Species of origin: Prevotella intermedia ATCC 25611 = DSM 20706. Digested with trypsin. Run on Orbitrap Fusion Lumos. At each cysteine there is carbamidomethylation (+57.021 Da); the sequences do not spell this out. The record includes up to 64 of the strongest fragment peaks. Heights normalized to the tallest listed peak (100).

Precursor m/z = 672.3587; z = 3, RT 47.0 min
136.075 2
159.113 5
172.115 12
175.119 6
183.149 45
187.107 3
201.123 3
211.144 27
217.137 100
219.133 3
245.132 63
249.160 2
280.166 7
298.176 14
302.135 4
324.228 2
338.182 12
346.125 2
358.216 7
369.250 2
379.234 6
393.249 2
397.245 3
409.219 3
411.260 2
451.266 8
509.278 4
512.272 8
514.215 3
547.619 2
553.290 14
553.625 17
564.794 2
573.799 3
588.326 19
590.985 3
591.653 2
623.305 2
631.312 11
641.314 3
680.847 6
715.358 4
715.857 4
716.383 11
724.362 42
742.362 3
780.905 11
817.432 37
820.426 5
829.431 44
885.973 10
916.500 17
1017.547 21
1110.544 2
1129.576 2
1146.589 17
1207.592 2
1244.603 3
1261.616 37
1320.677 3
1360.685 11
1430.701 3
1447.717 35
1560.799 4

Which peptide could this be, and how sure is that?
{"MILPISVDETVTQHIYR": "almost certain"}

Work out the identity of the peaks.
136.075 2 Y immonium
159.113 5 SV-28 internal
172.115 12 ?
175.119 6 y1
183.149 45 LP-28 internal
187.107 3 SV internal
201.123 3 IS internal
211.144 27 LP internal
217.137 100 a2
219.133 3 ?
245.132 63 b2
249.160 2 ?
280.166 7 PIS-18 internal
298.176 14 PIS internal
302.135 4 SVD internal
324.228 2 ILP internal
338.182 12 y2
346.125 2 DET internal
358.216 7 b3
369.250 2 ?
379.234 6 ?
393.249 2 ?
397.245 3 PISV internal
409.219 3 y6(2+)
411.260 2 LPIS internal
451.266 8 y3
509.278 4 y8(2+)
512.272 8 PISVD internal
514.215 3 ?
547.619 2 ?
553.290 14 y14(3+)
553.625 17 y14(3+) M+1
564.794 2 y9-18(2+)
573.799 3 y9(2+)
588.326 19 y4
590.985 3 y15(3+)
591.653 2 ?
623.305 2 ?
631.312 11 y10(2+)
641.314 3 PISVDE internal
680.847 6 y11(2+)
715.358 4 y12-18(2+)
715.857 4 y12-18(2+) M+1
716.383 11 y5
724.362 42 y12(2+)
742.362 3 ?
780.905 11 y13(2+)
817.432 37 y6
820.426 5 y14-18(2+)
829.431 44 y14(2+)
885.973 10 y15(2+)
916.500 17 y7
1017.547 21 y8
1110.544 2 ?
1129.576 2 ?
1146.589 17 y9
1207.592 2 ?
1244.603 3 ?
1261.616 37 y10
1320.677 3 ?
1360.685 11 y11
1430.701 3 y12-17
1447.717 35 y12
1560.799 4 y13